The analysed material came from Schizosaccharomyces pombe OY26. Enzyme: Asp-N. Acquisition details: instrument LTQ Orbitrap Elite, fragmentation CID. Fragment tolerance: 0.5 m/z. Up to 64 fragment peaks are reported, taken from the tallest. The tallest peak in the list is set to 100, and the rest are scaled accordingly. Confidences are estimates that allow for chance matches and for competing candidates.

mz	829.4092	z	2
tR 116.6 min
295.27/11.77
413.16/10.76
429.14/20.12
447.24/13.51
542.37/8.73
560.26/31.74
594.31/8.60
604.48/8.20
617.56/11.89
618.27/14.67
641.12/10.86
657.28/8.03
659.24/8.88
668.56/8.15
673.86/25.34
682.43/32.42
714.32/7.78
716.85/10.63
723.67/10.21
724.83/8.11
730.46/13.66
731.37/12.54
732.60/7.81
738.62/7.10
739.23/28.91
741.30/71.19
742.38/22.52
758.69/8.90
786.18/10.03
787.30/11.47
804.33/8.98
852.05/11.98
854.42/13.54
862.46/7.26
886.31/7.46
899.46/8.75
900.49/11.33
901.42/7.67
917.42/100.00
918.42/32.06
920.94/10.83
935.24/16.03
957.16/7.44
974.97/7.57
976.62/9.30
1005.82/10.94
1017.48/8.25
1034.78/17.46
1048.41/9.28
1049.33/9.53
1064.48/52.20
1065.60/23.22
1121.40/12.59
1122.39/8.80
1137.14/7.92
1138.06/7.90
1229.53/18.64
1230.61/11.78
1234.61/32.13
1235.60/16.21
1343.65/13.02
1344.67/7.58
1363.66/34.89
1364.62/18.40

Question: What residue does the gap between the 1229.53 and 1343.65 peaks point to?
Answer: Between the peaks lies a gap of 114.12, matching asparagine (N), for which the residue mass is 114.04.

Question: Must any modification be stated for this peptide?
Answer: No, nothing to report.

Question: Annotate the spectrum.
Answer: y2 = 295.27 | b4 = 429.14 | y5 = 594.31 | b6 = 641.12 | b12^2 = 682.43 | y6 = 741.30 | y6 M+1 = 742.38 | b7-NH3 = 787.30 | b7 = 804.33 | y7 = 854.42 | b8-H2O = 899.46 | b8 = 917.42 | b8 M+1 = 918.42 | y8 = 1017.48 | b9 = 1064.48 | b9 M+1 = 1065.60 | b10 = 1121.40 | b10 M+1 = 1122.39 | y10 = 1229.53 | y10 M+1 = 1230.61 | b11 = 1234.61 | b11 M+1 = 1235.60 | y11 = 1343.65 | y11 M+1 = 1344.67 | b12 = 1363.66 | b12 M+1 = 1364.62

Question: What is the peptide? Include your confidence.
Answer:
  DAKNPDYIFGLELY, probability 99%

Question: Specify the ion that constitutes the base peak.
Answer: For m/z 917.42, the assignment is b8: the first 8 residues (DAKNPDYI), charge 1+.